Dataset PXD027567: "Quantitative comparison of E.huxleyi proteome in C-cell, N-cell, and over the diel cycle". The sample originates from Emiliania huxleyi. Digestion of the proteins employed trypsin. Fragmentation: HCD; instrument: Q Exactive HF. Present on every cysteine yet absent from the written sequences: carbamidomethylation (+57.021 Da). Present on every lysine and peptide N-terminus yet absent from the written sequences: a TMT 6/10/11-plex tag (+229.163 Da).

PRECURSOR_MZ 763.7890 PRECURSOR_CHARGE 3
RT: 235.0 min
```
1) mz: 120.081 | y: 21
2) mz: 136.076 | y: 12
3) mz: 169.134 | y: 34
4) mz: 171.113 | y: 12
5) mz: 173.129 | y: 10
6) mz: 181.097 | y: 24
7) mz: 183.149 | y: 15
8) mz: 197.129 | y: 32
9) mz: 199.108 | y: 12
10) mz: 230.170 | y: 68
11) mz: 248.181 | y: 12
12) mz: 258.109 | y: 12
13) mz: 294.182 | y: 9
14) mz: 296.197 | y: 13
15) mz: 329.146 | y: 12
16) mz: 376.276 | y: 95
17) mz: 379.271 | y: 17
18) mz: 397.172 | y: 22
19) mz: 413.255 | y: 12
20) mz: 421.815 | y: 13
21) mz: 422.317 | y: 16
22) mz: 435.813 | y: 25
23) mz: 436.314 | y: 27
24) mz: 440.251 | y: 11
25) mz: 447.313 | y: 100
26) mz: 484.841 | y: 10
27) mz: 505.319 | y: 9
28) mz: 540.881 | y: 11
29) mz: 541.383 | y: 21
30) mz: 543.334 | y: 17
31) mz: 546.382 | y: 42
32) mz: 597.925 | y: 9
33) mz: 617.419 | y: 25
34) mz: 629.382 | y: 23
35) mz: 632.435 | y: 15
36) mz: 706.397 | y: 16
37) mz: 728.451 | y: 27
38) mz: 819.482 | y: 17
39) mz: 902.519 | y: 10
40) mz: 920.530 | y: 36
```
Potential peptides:
  LAEYLTPTLQEALAVAK (99%)
Mass error: +2.4 ppm; Intensity explained: 56%; Cleavages seen: 8 of 16; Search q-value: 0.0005; Precursor neutral mass: 2288.345 Da
Peak annotations:
- imm(Y), 136.08
- internal AV, 171.11
- internal TP-H2O, 181.10
- internal TP, 199.11
- tag ion, 230.17
- internal QE, 258.11
- internal QEA, 329.15
- y1, 376.28
- internal PTLQ, 440.25
- y2, 447.31
- b3, 543.33
- y3, 546.38
- y4, 617.42
- b4, 706.40
- b5, 819.48
- b6-H2O, 902.52
- b6, 920.53